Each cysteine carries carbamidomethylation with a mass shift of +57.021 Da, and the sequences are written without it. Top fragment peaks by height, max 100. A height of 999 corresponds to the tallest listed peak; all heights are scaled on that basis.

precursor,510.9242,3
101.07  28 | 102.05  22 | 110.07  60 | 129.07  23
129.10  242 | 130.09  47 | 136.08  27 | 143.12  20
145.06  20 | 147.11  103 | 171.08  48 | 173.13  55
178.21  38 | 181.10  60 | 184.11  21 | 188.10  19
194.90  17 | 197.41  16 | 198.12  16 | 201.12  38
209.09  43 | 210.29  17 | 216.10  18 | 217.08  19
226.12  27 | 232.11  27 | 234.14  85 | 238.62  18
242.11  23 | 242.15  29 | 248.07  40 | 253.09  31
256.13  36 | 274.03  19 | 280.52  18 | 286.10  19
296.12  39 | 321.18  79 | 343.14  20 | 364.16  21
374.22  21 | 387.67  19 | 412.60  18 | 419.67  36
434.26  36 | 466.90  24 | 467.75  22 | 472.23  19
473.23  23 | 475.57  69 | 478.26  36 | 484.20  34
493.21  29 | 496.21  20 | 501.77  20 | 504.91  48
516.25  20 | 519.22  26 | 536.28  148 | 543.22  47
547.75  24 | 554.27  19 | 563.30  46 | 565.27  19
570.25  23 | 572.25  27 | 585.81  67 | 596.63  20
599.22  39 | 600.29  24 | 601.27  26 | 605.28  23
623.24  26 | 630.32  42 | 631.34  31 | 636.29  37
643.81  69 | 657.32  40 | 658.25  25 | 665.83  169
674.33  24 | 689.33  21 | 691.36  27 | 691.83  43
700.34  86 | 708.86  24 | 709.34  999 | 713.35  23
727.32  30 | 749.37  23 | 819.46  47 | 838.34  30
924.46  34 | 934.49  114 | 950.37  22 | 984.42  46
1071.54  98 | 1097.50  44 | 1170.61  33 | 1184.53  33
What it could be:
* ISCVHDKQELSSK | 99%
Theoretical neutral mass: 1529.7508 Da
Precursor error: -0.0 ppm
Explained intensity: 60%
Observed mass: 1529.751 Da
Order taken from the database: none
Peak labels:
101.07  Imm-Q
102.05  Imm-E
110.07  Imm-H
129.10  y1-H2O
130.09  y1-NH3
147.11  y1
173.13  a2
201.12  b2
234.14  y2
248.07  internal SC
253.09  internal HD
321.18  y3
343.14  b3-H2O
434.26  y4
467.75  y8^2+
473.23  y12^3+
484.20  internal SCVH
536.28  y9^2+
563.30  y5
585.81  y10^2+
657.32  y11-NH3^2+
665.83  y11^2+
674.33  y6-NH3
691.36  y6
700.34  y12-H2O^2+
709.34  y12^2+
819.46  y7
934.49  y8
1071.54  y9
1097.50  b9
1170.61  y10

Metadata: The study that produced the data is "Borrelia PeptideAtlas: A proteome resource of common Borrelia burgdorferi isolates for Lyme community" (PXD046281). Species of origin: Borreliella burgdorferi. Conditions of this sample: run type: fraction series; strain: B31-5A4; extract: total proteome, high pH reversed-phase fractionation; fraction: fraction 10.